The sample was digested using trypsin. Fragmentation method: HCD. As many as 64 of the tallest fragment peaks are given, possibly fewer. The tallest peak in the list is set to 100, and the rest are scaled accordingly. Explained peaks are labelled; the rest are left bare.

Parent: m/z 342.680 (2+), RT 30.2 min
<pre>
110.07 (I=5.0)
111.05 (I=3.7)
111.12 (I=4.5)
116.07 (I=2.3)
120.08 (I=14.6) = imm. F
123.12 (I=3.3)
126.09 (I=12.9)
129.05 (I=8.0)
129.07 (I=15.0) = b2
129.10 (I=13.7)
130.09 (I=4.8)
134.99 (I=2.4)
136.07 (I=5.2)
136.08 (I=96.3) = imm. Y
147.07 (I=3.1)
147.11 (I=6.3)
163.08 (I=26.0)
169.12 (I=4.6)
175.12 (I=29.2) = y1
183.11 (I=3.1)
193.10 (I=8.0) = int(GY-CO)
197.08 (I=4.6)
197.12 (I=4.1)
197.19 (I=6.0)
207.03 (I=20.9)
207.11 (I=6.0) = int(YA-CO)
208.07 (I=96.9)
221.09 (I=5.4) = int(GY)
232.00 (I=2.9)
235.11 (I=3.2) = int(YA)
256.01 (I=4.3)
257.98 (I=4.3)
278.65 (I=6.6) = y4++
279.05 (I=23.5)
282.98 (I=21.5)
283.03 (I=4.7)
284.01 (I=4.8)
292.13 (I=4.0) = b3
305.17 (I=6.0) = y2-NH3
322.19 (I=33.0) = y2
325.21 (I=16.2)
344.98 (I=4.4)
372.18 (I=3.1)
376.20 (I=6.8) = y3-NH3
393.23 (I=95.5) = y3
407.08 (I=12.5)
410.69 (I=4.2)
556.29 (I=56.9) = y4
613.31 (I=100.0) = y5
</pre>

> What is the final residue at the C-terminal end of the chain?
Arginine [R].

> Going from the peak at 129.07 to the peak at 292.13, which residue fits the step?
The peaks are 163.06 apart, matching tyrosine (Y) with residue mass 163.06.

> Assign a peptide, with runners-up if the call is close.
AGYAFR - confident, 98%

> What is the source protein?
Unconventional myosin-Ib (MYO1B, O43795), residues 630 to 635.

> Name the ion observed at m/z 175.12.
m/z 175.12: y1, the last residue (R), charge 1+.

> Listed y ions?
y1, y2, y3, y4 and y5.

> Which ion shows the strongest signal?
The ion y5 accounts for m/z 613.31: the last 5 residues (GYAFR), charge 1+.